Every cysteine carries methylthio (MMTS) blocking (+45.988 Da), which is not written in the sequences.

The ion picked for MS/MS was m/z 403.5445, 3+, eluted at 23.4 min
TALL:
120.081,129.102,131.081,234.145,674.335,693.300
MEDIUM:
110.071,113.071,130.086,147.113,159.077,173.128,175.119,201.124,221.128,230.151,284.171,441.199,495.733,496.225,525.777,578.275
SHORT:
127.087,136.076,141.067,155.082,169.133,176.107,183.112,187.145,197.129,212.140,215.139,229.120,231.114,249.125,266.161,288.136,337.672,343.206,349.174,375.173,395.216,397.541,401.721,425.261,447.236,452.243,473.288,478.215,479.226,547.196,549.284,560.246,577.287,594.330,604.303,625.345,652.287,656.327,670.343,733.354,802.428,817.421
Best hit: GTFTKPVEDSK
Confidence: 0.99
Molecular formula: C53H85N13O19; Monoisotopic mass: 1207.6085 Da; Mass error: +2.6 ppm; Matched intensity: 63%; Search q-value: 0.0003; Source protein: NADH:ubiquinone oxidoreductase subunit V3 (Ndufv3, G3V644); Residues: 221-231; Observed mass: 1207.612 Da
Fragment assignments:
imm(F): 120.081
y1-H2O: 129.102
y1-NH3: 130.086
a2: 131.081
b2-H2O: 141.067
y1: 147.113
b2: 159.077
int(PV-CO): 169.133
int(PV): 197.129
int(VE-CO): 201.124
int(TK-H2O): 212.140
int(TF-CO): 221.128
int(VE): 229.120
int(TK): 230.151
int(TF-H2O): 231.114
y2: 234.145
int(TF): 249.125
b3-H2O: 288.136
y6++: 337.672
y3: 349.174
precursor-H2O+++: 397.541
y7++: 401.721
int(PVED): 441.199
y8++: 452.243
y4: 478.215
y9++: 525.777
y5: 577.287
y6-H2O: 656.327
y6: 674.335
y7: 802.428

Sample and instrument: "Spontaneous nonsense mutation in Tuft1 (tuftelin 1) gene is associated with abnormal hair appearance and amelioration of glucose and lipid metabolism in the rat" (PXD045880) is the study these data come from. Source organism: Rattus norvegicus. The sample: strain: BXH6 recombinant inbred; material: liver; genotype: wild type. Digestion: trypsin. Acquisition details: instrument Orbitrap Exploris 480, fragmentation HCD.